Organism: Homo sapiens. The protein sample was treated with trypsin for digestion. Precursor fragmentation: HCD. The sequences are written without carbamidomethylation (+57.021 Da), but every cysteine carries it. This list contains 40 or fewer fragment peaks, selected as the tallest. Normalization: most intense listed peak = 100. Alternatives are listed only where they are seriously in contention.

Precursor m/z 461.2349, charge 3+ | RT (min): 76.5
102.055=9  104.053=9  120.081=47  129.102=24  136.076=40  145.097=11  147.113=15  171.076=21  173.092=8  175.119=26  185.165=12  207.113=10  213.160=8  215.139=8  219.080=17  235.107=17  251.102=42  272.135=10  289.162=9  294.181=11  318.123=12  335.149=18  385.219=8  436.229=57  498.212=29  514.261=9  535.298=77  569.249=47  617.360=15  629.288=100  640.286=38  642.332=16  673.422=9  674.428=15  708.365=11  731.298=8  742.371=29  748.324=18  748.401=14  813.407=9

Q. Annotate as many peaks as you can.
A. 102.055 -> imm E | 120.081 -> imm F | 175.119 -> y1 | 235.107 -> a2 | 272.135 -> y2-17 | 289.162 -> y2 | 436.229 -> y3 | 535.298 -> y4 | 731.298 -> b6-17 | 748.324 -> b6

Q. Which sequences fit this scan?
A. DFKENNVVFNR
ID confidence: confident
Probable second peptide in the scan: RLDEDLAAYCR, 3+, precursor 461.22. Ions: 335.149 -> y2 | 385.219 -> b3 | 498.212 -> y3 | 514.261 -> b4 | 569.249 -> y4 | 629.288 -> b5 | 640.286 -> y5 | 742.371 -> b6 | 813.407 -> b7